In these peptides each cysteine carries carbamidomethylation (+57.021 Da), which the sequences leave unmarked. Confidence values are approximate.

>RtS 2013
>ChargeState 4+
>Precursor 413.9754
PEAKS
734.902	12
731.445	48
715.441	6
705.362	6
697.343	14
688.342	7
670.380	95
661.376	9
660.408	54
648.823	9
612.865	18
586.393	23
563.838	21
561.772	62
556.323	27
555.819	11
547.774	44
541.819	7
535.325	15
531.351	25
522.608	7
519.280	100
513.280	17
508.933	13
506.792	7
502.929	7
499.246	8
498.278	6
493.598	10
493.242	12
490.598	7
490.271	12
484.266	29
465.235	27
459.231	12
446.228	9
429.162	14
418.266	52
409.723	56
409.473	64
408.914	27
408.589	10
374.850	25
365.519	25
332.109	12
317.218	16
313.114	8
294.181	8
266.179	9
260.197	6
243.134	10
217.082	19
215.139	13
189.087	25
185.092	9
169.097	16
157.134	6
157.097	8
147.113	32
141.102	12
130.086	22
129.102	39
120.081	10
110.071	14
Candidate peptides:
1. PSEDLVRMGHLTGLK | 0.99
Chemical formula: C71H121N21O22S; Monoisotopic mass: 1651.8716 Da; Mass error: +0.6 ppm; Share of listed intensity explained: 67%; Cleavages seen: 12 of 14; Neutral mass: 1651.872 Da
Peak annotations: 147.113 y1, 260.197 y2, 317.218 y3, 418.266 y4, 531.351 y5, 266.179 y5²⁺, 506.792 y9²⁺, 556.323 y10²⁺, 612.865 y11²⁺, 408.914 y11³⁺, 670.380 y12²⁺, 734.902 y13²⁺, 490.271 y13³⁺, 519.280 y14³⁺, 185.092 b2, 429.162 b4, 493.242 b9²⁺, 561.772 b10²⁺, 374.850 b10³⁺, 446.228 b12³⁺, 697.343 b13²⁺, 465.235 b13³⁺, 502.929 b14³⁺, 129.102 y1-H2O, 130.086 y1-NH3, 498.278 y9-NH3²⁺, 661.376 y12-H2O²⁺, 688.342 b13-H2O²⁺, 157.097 a2, 409.473 precursor-H2O⁴⁺, 409.723 precursor-NH3⁴⁺, 189.087 SE-CO internal, 215.139 LT internal, 217.082 SE internal, 332.109 SED internal, 110.071 imm H

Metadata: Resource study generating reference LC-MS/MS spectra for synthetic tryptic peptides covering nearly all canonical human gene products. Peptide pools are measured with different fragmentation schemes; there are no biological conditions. Sample conditions: run type: standard. Precursor fragmentation: HCD. These are synthetic peptides, not a digest.